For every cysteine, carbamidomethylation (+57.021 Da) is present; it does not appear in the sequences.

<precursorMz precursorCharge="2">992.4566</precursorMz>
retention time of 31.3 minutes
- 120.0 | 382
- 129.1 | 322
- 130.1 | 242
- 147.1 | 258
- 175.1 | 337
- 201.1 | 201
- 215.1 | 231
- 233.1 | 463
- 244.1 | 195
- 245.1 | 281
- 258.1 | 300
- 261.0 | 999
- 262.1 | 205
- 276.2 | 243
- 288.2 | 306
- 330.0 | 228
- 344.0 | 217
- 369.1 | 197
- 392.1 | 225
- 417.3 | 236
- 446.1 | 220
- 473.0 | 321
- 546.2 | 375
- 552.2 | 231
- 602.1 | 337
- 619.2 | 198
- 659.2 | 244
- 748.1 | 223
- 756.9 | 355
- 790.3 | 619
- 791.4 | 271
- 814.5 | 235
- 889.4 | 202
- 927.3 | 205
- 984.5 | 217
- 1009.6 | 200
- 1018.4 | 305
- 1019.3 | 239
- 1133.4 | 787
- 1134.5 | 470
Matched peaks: y1 175.1, a2 233.1, b2 261.0, y2 288.2, b3 392.1, y3 417.3, y4 546.2, b6-H2O 619.2, y5 659.2, y6 790.3, y6 M+1 791.4, y7 889.4, y16 2+ 927.3, y8 1018.4, y8 M+1 1019.3, y9 1133.4, y9 M+1 1134.5
Proposed peptide: MEMSGTTIDEVMIEEIR
P(correct): 99%
Could also be: none in contention
Modifications: none
Precursor mass error: -0.6 ppm
Protein: E3 ubiquitin-protein ligase Bre1 (Bre1, Q9VRP9)
Protein's organism: Drosophila melanogaster
Observed mass: 1982.899 Da

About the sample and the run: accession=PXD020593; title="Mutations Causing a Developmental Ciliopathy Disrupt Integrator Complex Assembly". The study's record names Drosophila melanogaster and Homo sapiens. The sample: strain: S2. Proteins were cut into peptides with trypsin. Instrument used: Orbitrap Fusion. MS2 resolution: low (0.5 m/z tolerance).